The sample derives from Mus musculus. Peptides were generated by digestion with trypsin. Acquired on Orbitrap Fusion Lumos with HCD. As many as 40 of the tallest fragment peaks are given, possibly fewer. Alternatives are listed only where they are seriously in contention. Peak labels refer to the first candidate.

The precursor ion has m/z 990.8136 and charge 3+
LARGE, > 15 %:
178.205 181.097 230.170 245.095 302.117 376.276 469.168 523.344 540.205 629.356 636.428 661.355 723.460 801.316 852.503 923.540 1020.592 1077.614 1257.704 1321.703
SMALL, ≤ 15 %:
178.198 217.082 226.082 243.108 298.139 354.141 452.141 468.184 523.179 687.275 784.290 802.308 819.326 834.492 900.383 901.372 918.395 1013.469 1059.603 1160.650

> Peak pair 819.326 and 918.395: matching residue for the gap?
They sit 99.069 apart, and that matches valine (V) (residue mass 99.068).

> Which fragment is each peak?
[(376.28, "y1"), (523.34, "y2"), (636.43, "y3"), (723.46, "y4"), (852.50, "y5"), (923.54, "y6"), (1020.59, "y7"), (1077.61, "y8"), (1321.70, "y10"), (661.36, "y10++"), (243.11, "b2"), (819.33, "b7"), (918.40, "b8"), (834.49, "y5-H2O"), (1059.60, "y8-H2O"), (1160.65, "y9-CH4SO"), (1257.70, "y10-CH4SO"), (629.36, "y10-CH4SO++"), (226.08, "b2-NH3"), (354.14, "b3-NH3"), (468.18, "b4-H2O"), (469.17, "b4-NH3"), (540.21, "b5-NH3"), (687.28, "b6-NH3"), (801.32, "b7-H2O"), (802.31, "b7-NH3"), (900.38, "b8-H2O"), (901.37, "b8-NH3"), (1013.47, "b9-H2O"), (217.08, "TD internal"), (245.10, "PM[+15.9949] internal"), (298.14, "PAE internal"), (302.12, "PM[+15.9949]G internal"), (230.17, "cleaved tag")]

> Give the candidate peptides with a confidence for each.
QNQDAFDVIITDSSDPM[+15.9949]GPAESLFK[+229.1629] 95%

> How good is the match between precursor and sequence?
The expected m/z is 990.8129, making the error +0.8 ppm.